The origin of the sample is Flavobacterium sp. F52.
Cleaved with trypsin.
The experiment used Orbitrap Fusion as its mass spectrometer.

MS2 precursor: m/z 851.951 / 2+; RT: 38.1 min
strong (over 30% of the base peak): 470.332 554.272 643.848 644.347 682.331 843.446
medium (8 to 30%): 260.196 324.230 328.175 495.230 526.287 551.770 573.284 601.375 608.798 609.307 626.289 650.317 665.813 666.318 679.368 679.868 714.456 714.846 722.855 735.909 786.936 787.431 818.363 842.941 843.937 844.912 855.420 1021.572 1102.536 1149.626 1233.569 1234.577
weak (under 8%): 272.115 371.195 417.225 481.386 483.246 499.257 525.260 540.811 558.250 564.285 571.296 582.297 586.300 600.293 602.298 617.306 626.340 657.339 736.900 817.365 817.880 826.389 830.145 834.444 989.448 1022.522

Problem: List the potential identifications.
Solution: MTLAHQGSYLMPLLK, 99%

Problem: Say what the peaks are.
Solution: y2 (260.196); y4 (470.332); y5 (601.375); y6 (714.456); y9 (1021.572); y10 (1149.626); y11^2+ (643.848); y12^2+ (679.368); y13^2+ (735.909); b5 (554.272); b6 (682.331); b8 (826.389); b9 (989.448); b9^2+ (495.230); b10 (1102.536); b10^2+ (551.770); b11 (1233.569); b12^2+ (665.813); prec-18^2+ (842.941); prec-17^2+ (843.446); y11^2+ 13C (644.347); y12^2+ 13C (679.868); b11 13C (1234.577)